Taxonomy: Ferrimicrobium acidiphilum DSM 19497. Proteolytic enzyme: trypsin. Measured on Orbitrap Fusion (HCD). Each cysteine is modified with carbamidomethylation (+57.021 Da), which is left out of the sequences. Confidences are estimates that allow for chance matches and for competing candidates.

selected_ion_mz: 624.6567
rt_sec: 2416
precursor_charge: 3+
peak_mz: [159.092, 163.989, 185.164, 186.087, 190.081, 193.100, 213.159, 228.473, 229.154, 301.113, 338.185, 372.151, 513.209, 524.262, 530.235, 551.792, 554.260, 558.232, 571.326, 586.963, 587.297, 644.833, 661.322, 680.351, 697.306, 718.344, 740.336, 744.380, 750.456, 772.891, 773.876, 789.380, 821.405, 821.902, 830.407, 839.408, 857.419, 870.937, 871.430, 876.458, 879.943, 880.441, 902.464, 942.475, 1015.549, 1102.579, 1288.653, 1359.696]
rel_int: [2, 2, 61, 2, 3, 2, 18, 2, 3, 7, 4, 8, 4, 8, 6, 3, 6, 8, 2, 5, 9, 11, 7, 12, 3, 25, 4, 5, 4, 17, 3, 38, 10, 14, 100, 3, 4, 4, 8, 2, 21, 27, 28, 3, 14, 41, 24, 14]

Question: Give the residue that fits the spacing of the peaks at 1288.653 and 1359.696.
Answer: Spacing 71.043 -> alanine (A), residue mass 71.037.

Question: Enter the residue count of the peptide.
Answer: Its length is 16 residues.

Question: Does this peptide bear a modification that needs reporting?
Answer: Yes, the peptide is modified: deamidation on N3.

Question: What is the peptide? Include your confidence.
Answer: IVN[+0.9840]GQAWSLIAGHWYR - 99%

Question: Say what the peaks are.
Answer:
| m/z | ion |
|---|---|
| 830.41 | y14^2+ |
| 185.16 | a2 |
| 1102.58 | y9 |
| 789.38 | y6 |
| 902.46 | y7 |
| 880.44 | y15^2+ M+1 |
| 718.34 | y5 |
| 1288.65 | y10 |
| 879.94 | y15^2+ |
| 213.16 | b2 |
| 772.89 | y13^2+ |
| 821.90 | y14-17^2+ |
| 1015.55 | y8 |
| 1359.70 | y11 |
| 680.35 | y11^2+ |
| 644.83 | y10^2+ |
| 821.41 | y14-18^2+ |
| 587.30 | y15^3+ M+1 |
| 871.43 | y15-17^2+ |
| 524.26 | y3 |
| 372.15 | int(N[+0.9840]GQA) |
| 301.11 | int(N[+0.9840]GQ) |
| 661.32 | y4 |
| 586.96 | y15^3+ |
| 744.38 | y12^2+ |
| 857.42 | b8 |
| 338.19 | y2 |
| 870.94 | y15-18^2+ |
| 551.79 | y9^2+ |
| 839.41 | b8-18 |
| 159.09 | imm(W) |
| 186.09 | int(GQ) |